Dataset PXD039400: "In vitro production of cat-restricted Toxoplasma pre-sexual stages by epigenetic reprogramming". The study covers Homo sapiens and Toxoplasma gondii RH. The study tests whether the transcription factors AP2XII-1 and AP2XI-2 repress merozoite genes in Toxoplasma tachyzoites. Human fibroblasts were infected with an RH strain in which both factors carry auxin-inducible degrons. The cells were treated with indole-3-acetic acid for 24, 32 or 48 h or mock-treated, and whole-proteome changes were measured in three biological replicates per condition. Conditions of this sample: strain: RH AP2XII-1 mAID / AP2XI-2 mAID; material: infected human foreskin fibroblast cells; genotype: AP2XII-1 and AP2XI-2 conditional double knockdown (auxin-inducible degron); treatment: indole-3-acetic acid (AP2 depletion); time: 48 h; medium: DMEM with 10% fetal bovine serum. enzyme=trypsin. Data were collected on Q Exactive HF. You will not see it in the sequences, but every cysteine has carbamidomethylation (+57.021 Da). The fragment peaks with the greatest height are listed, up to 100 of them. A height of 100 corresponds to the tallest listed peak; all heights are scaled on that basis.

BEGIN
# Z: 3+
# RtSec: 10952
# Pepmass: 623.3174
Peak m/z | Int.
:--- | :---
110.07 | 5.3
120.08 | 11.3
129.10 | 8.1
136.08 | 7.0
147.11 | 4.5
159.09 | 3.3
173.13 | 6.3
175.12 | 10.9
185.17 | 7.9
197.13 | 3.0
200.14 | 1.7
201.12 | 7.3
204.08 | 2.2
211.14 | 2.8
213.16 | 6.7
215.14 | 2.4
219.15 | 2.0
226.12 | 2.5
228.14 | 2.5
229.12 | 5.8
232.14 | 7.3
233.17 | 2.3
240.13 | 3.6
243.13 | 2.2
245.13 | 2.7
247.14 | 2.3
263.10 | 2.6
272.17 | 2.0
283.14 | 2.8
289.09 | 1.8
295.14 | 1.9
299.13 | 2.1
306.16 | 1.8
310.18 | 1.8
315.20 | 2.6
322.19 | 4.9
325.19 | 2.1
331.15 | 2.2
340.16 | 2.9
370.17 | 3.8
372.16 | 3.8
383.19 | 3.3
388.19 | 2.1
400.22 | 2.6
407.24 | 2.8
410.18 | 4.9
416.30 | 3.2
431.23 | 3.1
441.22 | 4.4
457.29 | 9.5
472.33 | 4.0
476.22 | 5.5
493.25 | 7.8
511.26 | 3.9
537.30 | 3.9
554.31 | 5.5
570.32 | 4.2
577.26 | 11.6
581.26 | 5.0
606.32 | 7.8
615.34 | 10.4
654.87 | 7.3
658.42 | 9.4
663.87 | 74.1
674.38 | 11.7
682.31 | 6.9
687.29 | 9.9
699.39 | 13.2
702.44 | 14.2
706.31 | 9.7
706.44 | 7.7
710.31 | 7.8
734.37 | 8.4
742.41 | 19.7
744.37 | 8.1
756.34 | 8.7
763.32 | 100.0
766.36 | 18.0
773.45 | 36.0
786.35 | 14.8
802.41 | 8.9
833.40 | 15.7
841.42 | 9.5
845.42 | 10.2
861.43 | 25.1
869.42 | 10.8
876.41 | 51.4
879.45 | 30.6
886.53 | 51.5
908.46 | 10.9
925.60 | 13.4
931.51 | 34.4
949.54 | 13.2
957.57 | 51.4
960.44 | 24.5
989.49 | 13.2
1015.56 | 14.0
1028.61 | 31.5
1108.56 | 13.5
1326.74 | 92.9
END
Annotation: 175.12 y1 +R | 232.14 y2 +G | 577.26 y5 +TED | 706.31 y6 +E | 763.32 y7 +G | 876.41 y8 +L | 989.49 y9 +L | 493.25 b4 | 766.36 b6 +WS | 879.45 b7 +L | 476.22 b4-NH3 | 861.43 b7-H2O | 431.23 b7-H2O²⁺ | 110.07 imm H | 159.09 imm W
Candidate peptides: {"QQHVWSLLLGETEDGR": "near certain, 99%"}
Modifications: none | Formula: C81H126N24O27 | Backbone bonds with an ion: 9 of 15 | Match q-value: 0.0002 | Observed mass: 1866.930 Da
Further peaks fit a co-eluting peptide: VLVCAPSNAAIDEILKR, charge 3, m/z 623.68; its peaks: 213.16 b2 | 416.30 y3 | 658.42 y5 | 773.45 y6 | 886.53 y7 | 957.57 y8 | 1028.61 y9 | 1326.74 y12